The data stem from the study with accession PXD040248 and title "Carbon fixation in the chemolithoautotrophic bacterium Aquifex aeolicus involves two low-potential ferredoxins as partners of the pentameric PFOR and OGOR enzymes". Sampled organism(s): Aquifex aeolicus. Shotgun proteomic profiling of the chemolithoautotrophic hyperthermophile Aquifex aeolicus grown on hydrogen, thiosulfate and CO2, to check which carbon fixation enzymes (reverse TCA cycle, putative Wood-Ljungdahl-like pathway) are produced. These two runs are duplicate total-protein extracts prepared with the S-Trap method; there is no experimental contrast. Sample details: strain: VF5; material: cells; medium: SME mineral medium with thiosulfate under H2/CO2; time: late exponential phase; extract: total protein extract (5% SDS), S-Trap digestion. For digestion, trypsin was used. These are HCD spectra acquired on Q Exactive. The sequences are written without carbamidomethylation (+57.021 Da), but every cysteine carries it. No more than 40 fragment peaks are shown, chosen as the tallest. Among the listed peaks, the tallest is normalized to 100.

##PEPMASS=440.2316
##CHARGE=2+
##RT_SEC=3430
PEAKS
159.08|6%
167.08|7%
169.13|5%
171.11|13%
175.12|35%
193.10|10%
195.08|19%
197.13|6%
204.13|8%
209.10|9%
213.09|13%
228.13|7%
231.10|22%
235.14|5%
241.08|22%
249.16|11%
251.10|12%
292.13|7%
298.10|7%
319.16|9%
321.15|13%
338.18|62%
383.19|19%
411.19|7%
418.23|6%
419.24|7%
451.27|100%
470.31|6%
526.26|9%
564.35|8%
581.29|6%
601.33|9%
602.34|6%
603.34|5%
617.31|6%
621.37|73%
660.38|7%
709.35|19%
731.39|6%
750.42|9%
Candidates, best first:
* EEGLIYR [secure]
Formula: C39H62N10O13; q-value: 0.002; From protein: Valine--tRNA ligase (valS, O67411); Residues: 162-168; Species: Aquifex aeolicus
Fragment annotation: 175.12 y(1), 338.18 y(2), 451.27 y(3), 564.35 y(4), 621.37 y(5), 750.42 y(6), 321.15 y(2)-NH3, 241.08 b(2)-H2O, 298.10 b(3)-H2O, 411.19 b(4)-H2O, 231.10 a(2), 171.11 internal-GL